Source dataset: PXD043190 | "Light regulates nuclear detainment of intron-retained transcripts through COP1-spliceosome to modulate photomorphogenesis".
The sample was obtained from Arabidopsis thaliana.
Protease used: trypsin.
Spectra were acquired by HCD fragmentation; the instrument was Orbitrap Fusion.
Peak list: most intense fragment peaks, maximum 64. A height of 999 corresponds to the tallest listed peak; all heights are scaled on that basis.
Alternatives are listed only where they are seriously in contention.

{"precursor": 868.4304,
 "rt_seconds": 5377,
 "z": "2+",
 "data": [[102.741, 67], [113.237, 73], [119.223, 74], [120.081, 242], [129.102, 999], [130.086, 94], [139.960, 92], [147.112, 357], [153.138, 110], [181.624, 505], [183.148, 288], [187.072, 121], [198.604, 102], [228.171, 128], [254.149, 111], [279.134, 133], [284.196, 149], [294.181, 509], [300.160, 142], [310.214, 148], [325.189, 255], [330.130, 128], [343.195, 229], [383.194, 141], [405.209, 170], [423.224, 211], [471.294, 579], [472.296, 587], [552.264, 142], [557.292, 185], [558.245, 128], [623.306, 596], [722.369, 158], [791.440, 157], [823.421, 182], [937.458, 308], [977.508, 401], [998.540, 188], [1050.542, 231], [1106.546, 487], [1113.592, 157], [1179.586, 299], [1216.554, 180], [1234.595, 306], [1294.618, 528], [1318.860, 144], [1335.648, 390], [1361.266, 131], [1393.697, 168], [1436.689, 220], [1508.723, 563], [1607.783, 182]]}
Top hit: KVDVDELNTVAEEFK (fairly confident, 90%)
PTMs: none; Theoretical neutral mass: 1734.8676 Da; Mass error: -12.3 ppm; Bond coverage: 14 of 14; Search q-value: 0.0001; Source protein: Thioredoxin H3 (TRX3, Q42403); Precursor neutral mass: 1734.846 Da; Cleavage: one end was not made by the enzyme
Fragment ions:
mz,ion
129.102,y1-H2O
623.306,y5
1508.723,y13
1294.618,y11
294.181,y2
147.112,y1
937.458,y8
1179.586,y10
325.189,b3-H2O
120.081,imm(F)
1050.542,y9
343.195,b3
423.224,y3
557.292,b5
823.421,y7
1607.783,y14
405.209,y3-H2O
1393.697,y12
722.369,y6
1113.592,b10
552.264,y4
330.130,internal DVD
228.171,b2
130.086,y1-NH3